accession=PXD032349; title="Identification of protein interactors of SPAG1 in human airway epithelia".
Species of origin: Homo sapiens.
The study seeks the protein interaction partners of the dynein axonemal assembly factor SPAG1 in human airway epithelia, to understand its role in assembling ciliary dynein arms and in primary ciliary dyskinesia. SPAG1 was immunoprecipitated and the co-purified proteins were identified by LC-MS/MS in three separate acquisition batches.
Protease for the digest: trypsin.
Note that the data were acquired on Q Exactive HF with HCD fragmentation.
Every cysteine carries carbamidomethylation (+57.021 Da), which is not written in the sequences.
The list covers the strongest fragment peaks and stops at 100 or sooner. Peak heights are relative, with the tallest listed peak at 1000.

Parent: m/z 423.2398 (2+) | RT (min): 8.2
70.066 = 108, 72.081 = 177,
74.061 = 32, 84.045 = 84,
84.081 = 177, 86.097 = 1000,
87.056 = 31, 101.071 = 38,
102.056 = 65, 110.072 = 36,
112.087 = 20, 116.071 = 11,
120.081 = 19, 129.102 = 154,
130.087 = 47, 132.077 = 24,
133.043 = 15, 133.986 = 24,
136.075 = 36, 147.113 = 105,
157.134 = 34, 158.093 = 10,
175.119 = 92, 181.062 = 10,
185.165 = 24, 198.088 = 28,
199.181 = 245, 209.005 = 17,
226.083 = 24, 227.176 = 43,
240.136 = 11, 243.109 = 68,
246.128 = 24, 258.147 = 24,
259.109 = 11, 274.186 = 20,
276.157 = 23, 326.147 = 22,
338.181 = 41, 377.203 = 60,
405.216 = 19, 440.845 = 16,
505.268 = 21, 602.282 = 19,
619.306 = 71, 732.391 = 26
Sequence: LLNQTEK [high]
Elemental formula: C36H64N10O13; Calculated mass: 844.4654 Da; Precursor error: -0.5 ppm; Share of listed intensity explained: 73%; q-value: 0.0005; Source protein: Coronin-2A (CORO2A, Q92828); Protein's organism: Homo sapiens; Neutral mass: 844.465 Da; Order taken from the database: none
Marked peaks: y1 = 147.11, y2 = 276.16, y3 = 377.20, y4 = 505.27, y5 = 619.31, y6 = 732.39, b2 = 227.18, y1-18 = 129.10, y1-17 = 130.09, y2-18 = 258.15, y5-17 = 602.28, a2 = 199.18, internal NQ = 243.11, T immonium = 74.06, E-18 immonium = 84.05, K-17 immonium = 84.08, L/I immonium = 86.10, N immonium = 87.06, Q immonium = 101.07, E immonium = 102.06